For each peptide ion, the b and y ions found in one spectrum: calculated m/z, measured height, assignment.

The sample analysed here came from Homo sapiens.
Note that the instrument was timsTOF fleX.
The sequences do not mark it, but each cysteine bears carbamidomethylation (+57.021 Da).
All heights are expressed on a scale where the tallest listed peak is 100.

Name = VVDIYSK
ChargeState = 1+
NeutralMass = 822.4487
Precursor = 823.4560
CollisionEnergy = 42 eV
| Mass | Abund | annotation |
| :--- | :--- | :--- |
| 397.208 | 100 | y3 |
| 427.255 | 85 | b4 |
| 590.318 | 64 | b5 |
| 625.319 | 39 | y5 |
| 677.350 | 75 | b6 |
| 724.388 | 58 | y6 |

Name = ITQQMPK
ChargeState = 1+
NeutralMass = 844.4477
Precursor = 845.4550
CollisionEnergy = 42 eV
| Mass | Abund | annotation |
| :--- | :--- | :--- |
| 244.166 | 62 | y2 |
| 375.206 | 100 | y3 |
| 471.256 | 46 | b4 |
| 503.265 | 54 | y4 |
| 602.297 | 38 | b5 |
| 631.323 | 33 | y5 |
| 699.349 | 30 | b6 |

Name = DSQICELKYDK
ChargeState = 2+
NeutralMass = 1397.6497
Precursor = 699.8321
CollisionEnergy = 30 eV
| Mass | Abund | annotation |
| :--- | :--- | :--- |
| 425.203 | 87 | y3 |
| 444.209 | 53 | b4 |
| 553.298 | 100 | y4 |
| 666.382 | 52 | y5 |
| 733.282 | 28 | b6 |
| 795.425 | 47 | y6 |
| 955.455 | 74 | y7 |
| 1068.539 | 47 | y8 |
| 1137.525 | 41 | b9 |
| 1252.551 | 43 | b10 |

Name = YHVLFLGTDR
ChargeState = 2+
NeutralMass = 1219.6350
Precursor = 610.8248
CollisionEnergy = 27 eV
| Mass | Abund | annotation |
| :--- | :--- | :--- |
| 301.130 | 74 | b2 |
| 391.194 | 77 | y3 |
| 400.198 | 100 | b3 |
| 448.215 | 40 | y4 |
| 708.367 | 19 | y6 |
| 773.434 | 74 | b6 |
| 821.452 | 52 | y7 |
| 920.520 | 7 | y8 |
| 1057.579 | 32 | y9 |

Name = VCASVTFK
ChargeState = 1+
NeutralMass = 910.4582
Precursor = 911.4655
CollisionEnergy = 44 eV
| Mass | Abund | annotation |
| :--- | :--- | :--- |
| 294.181 | 86 | y2 |
| 395.229 | 100 | y3 |
| 418.175 | 32 | b4 |
| 494.297 | 90 | y4 |
| 517.244 | 77 | b5 |
| 618.292 | 46 | b6 |
| 652.366 | 15 | y6 |